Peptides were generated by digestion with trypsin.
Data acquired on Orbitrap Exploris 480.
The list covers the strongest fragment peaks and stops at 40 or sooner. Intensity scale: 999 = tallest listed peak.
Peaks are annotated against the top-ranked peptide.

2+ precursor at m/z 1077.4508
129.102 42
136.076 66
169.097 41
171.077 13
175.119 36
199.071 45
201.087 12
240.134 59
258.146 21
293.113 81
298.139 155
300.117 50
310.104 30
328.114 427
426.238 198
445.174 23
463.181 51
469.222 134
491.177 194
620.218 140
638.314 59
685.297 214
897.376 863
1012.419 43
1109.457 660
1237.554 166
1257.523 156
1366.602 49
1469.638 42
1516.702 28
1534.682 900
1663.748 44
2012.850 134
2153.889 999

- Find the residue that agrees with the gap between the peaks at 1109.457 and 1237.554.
  A gap of 128.097 fits lysine (K), residue mass 128.095.

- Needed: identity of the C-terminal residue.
  Arginine, R.

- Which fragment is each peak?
  175.119 -> y1 +R, 469.222 -> y3 +YM, 685.297 -> y5 +TD, 897.376 -> y7 +PD, 1109.457 -> y9 +PD, 1237.554 -> y10 +K, 1366.602 -> y11 +E, 1534.682 -> y13 +PA, 2012.850 -> y17, 199.071 -> b2 +(+26.02)-DG, 328.114 -> b3 +E, 491.177 -> b4 +Y, 620.218 -> b5 +E, 1257.523 -> b11, 310.104 -> b3-H2O, 171.077 -> a2, 300.117 -> a3, 463.181 -> a4, 2153.889 -> precursor, 169.097 -> internal-PA, 201.087 -> internal-AE, 240.134 -> internal-EK-H2O, 258.146 -> internal-EK, 293.113 -> internal-EY, 298.139 -> internal-EPA, 638.314 -> internal-PAEKPD, 136.076 -> imm Y

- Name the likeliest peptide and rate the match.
  (+26.02)-DGEYEPAEKPDPDTDYMR (0.85)

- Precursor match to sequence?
  Referenced to the computed m/z of 1077.4520, the error is -1.2 ppm.

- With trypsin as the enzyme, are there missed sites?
  There are none.

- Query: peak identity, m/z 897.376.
  At m/z 897.376 the ion is y7, which denotes the last 7 residues (PDTDYMR), charge 1+.